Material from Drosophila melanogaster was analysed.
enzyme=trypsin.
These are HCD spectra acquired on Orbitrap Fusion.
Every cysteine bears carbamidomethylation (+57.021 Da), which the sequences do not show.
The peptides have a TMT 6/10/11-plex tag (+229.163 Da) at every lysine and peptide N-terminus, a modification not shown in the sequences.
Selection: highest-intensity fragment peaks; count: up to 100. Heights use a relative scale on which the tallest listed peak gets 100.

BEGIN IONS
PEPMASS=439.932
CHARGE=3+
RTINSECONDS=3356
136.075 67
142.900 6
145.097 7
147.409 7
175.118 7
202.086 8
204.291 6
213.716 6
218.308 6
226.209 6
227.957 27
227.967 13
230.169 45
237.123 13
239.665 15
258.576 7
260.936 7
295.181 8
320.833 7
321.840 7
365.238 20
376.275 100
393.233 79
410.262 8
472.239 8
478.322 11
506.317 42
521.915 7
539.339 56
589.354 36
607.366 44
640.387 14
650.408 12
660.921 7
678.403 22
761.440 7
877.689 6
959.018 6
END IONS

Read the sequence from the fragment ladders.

Precursor: m/z 439.932; charge: 3+; neutral mass: 1316.774 Da.

The y series goes from the C-terminus, and its starting value is water plus a proton (19.018):
y1 376.275: +357.257 = K(+229.16)
y2 539.339: +163.064 = Y
y3 640.387: +101.048 = T
Mass difference, last y ion to MH+: 677.39 = residues not identified by this step

Stepping through the b ions from the N-terminus, beginning from a proton (1.007):
b1 393.233: +392.226 = Y with the terminal +229.16
b2 506.317: +113.084 = L/I
b3 607.366: +101.049 = T
b4 678.403: +71.037 = A
What remains between the final b ion and the whole peptide (MH+, less water)? 621.37 = residues not identified by this step

With a calculated mass of 1316.775 Da, YITATYK is the matched peptide. The mass differences alone cannot distinguish L from I.

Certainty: high, 99%
Peaks accounted for: {"y1": 376.275, "b1": 393.233, "Y immonium": 136.075, "y2": 539.339, "tag ion": 230.169, "b3": 607.366, "b2": 506.317, "b3-H2O": 589.354, "b4": 678.403, "a1": 365.238, "y3": 640.387, "a4": 650.408, "a2": 478.322, "b5-H2O": 761.440}